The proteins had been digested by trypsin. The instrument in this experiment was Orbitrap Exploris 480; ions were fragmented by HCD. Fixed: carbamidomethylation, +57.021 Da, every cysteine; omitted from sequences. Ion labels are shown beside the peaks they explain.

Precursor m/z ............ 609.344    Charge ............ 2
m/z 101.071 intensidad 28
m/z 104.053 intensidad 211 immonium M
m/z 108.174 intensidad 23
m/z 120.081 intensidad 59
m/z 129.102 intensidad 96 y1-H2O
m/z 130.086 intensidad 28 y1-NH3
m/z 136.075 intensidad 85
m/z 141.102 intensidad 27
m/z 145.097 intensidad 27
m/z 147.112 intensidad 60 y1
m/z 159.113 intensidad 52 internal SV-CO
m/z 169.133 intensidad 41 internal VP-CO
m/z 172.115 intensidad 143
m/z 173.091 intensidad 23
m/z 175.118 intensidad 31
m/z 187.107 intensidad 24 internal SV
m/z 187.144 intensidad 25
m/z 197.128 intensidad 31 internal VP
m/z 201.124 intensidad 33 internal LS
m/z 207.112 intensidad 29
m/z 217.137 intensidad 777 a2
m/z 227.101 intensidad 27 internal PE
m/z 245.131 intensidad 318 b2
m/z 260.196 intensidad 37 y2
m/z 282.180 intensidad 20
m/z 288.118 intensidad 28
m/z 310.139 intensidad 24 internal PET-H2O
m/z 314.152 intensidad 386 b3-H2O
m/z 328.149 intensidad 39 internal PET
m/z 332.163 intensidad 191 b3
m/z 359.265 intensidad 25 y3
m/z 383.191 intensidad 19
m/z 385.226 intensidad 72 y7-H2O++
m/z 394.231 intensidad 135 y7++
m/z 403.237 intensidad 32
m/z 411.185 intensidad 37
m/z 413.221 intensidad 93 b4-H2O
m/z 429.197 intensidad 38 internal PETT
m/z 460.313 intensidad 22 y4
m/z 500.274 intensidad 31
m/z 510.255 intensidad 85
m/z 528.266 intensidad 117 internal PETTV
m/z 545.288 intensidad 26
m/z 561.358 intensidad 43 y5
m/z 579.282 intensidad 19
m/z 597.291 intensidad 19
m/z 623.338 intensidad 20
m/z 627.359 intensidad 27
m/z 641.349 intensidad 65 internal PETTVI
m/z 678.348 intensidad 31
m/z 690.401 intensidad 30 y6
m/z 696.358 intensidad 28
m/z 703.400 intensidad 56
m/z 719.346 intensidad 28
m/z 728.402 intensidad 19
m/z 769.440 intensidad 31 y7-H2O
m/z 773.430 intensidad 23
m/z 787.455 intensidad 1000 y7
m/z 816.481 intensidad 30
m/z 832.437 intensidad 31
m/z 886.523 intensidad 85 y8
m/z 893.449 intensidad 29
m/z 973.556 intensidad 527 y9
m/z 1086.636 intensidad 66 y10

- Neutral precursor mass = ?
  Neutral mass = 2 × (m/z − 1.00728) = 1216.673 Da.

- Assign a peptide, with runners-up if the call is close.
  - MLSVPETTVIK	99%

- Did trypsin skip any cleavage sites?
  No, none.

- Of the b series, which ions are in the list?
  b2 and b3.

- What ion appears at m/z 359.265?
  Ion y3 is the peak at m/z 359.265: the last 3 residues (VIK), charge 1+.